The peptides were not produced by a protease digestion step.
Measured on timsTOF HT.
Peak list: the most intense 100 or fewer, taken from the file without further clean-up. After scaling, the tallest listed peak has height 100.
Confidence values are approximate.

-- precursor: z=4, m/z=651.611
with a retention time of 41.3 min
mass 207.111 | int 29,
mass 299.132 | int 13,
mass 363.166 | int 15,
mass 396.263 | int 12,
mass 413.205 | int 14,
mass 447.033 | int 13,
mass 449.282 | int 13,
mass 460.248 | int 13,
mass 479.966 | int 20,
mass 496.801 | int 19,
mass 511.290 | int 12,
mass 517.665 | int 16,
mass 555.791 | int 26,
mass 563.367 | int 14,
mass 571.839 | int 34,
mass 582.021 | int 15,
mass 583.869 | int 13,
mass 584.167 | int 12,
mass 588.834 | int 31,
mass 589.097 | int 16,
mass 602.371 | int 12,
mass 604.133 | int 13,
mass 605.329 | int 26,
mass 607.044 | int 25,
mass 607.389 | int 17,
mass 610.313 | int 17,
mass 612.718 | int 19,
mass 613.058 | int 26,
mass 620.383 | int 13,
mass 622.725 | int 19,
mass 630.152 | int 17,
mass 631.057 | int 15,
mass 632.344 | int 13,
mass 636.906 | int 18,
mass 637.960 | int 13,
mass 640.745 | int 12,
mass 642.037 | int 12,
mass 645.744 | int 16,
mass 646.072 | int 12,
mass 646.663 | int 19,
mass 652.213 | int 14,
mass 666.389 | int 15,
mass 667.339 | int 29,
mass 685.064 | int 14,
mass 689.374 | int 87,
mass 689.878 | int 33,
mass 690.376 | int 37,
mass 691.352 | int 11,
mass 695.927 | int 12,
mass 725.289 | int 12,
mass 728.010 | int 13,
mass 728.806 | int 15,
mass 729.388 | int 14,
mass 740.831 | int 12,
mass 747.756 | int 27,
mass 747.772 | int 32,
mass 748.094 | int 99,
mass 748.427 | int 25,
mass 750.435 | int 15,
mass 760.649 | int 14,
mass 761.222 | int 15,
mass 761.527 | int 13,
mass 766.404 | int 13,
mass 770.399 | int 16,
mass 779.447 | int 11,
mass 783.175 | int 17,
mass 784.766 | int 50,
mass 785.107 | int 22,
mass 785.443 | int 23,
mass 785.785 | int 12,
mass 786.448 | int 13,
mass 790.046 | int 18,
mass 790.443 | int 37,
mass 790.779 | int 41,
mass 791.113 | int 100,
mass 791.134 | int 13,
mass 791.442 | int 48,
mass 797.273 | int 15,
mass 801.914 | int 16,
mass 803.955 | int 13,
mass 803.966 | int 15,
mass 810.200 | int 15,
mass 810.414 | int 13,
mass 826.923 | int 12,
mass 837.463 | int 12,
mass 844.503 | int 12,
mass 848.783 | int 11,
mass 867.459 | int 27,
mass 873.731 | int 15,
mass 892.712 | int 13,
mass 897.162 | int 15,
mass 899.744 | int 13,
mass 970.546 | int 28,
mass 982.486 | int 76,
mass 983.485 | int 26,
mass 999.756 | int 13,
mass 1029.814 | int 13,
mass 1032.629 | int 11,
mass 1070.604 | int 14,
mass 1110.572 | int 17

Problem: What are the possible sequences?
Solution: SFQTSLPRLPVPAVKDTVSRYLE (confidence 0.99)

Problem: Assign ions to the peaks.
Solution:
207.111  a2
363.166  b3
511.290  int PAVKD
555.791  y9 2+
563.367  int PRLPV
605.329  y10 2+
632.344  y11-NH3 2+
667.339  y5
685.064  y18 3+
689.374  y12 2+
689.878  y12 2+ iso1
690.376  y12 2+ iso2
747.756  y20 3+
766.404  y6
790.443  y21 3+
790.779  y21 3+ iso1
791.113  y21 3+ iso2
791.442  y21 3+ iso3
867.459  y7
970.546  y17 2+
982.486  y8
983.485  y8 iso1
1070.604  y19 2+
1110.572  y9